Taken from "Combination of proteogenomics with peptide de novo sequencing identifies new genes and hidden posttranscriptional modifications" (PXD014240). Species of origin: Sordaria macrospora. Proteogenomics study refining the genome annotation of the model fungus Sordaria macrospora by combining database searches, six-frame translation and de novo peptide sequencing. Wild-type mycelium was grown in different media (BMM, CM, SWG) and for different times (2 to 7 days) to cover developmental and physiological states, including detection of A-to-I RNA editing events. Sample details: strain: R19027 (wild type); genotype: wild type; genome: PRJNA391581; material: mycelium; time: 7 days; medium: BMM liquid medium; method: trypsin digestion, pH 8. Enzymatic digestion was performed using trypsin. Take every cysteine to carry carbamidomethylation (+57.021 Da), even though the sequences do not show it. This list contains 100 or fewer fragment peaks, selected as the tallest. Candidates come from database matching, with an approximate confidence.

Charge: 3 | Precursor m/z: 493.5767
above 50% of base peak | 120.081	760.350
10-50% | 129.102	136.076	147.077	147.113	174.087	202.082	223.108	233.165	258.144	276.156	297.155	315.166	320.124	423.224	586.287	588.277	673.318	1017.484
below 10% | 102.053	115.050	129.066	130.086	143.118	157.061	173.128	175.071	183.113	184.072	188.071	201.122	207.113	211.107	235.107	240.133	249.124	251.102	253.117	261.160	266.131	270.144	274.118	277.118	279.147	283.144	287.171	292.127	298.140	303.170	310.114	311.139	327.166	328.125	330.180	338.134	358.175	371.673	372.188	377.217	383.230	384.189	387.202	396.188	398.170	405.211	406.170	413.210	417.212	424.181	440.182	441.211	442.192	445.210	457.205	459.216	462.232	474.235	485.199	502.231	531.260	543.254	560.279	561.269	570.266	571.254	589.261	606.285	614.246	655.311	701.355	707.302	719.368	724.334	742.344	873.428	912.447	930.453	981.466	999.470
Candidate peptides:
  NSLFSGLSSYFEK (confident)
Modifications: none | Chemical formula: C68H99N15O22 | Theoretical neutral mass: 1477.7089 Da | Explained intensity: 82% | Species: Sordaria macrospora | Cleavage: one end was not made by the enzyme | Stretches of unproven order: N1-S2
Peaks accounted for: immonium F at 120.081 | y1-H2O+ at 129.102 | y1-NH3+ at 130.086 | immonium Y at 136.076 | int SS-CO at 147.077 | y1+ at 147.113 | int SS-H2O at 157.061 | int SL-CO at 173.128 | a2+ at 174.087 | int SS at 175.071 | int SL-H2O at 183.113 | b2-H2O+ at 184.072 | int SL at 201.122 | b2+ at 202.082 | int FS-CO at 207.113 | int SY-CO at 223.108 | int LF-CO at 233.165 | int FS at 235.107 | int FE-CO at 249.124 | int SY at 251.102 | y2-H2O+ at 258.144 | int LF at 261.160 | int FSG-H2O at 274.118 | y2+ at 276.156 | int FE at 277.118 | int YF-CO at 283.144 | a3+ at 287.171 | int FSG at 292.127 | b3-H2O+ at 297.155 | b3-NH3+ at 298.140 | int YF at 311.139 | b3+ at 315.166 | int SSY-H2O at 320.124 | int SSY at 338.134 | y6-H2O++ at 371.673 | int SYF at 398.170 | y3-H2O+ at 405.211 | y3+ at 423.224 | int YFE at 440.182 | b4-NH3+ at 445.210 | b4+ at 462.232 | int SSYF at 485.199 | b5-H2O+ at 531.260 | y4+ at 586.287 | b6-H2O+ at 588.277 | b6-NH3+ at 589.261 | b6+ at 606.285 | y5-H2O+ at 655.311 | y5+ at 673.318 | b7-H2O+ at 701.355 | b7+ at 719.368 | y6-H2O+ at 742.344 | y6+ at 760.350 | y7+ at 873.428 | y8-H2O+ at 912.447 | y8+ at 930.453 | y9-H2O+ at 999.470 | y9+ at 1017.484